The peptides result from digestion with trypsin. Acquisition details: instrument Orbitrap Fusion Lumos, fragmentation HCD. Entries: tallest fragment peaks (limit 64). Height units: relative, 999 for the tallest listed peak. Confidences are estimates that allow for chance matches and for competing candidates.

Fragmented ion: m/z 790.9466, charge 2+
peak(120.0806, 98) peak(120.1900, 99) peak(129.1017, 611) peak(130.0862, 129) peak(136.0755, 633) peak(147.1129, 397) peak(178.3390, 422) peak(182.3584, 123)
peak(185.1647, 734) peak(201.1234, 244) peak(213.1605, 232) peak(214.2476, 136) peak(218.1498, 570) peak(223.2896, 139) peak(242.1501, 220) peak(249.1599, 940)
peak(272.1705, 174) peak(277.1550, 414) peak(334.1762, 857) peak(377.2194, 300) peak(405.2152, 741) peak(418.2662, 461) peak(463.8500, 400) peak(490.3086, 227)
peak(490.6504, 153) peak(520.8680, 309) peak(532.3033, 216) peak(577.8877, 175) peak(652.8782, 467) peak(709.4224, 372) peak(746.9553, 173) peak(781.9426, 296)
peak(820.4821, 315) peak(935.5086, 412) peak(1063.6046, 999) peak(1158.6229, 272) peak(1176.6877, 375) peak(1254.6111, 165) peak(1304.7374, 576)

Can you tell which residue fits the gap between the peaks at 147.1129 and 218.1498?
The gap amounts to 71.0369; the matching residue is alanine (A) at residue mass 71.0371.

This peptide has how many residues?
15 residues.

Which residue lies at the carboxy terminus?
That is lysine (K).

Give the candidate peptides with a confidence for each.
YLGAIKDTTTVSLAK
Estimated probability: 99%

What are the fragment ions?
y1-H2O (129.1017) | y1-NH3 (130.0862) | imm Y (136.0755) | y1 (147.1129) | y2-NH3 (201.1234) | y2 (218.1498) | int(LGA) (242.1501) | a2 (249.1599) | b2 (277.1550) | b3 (334.1762) | a4 (377.2194) | b4 (405.2152) | y4 (418.2662) | y10^2 (532.3033) | y13^2 (652.8782) | y14^2 (709.4224) | precursor-H2O^2 (781.9426) | y8 (820.4821) | y9 (935.5086) | y10 (1063.6046) | y11 (1176.6877) | y13 (1304.7374)

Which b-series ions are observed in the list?
b2, b3 and b4.

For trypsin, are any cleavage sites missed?
1: after K6.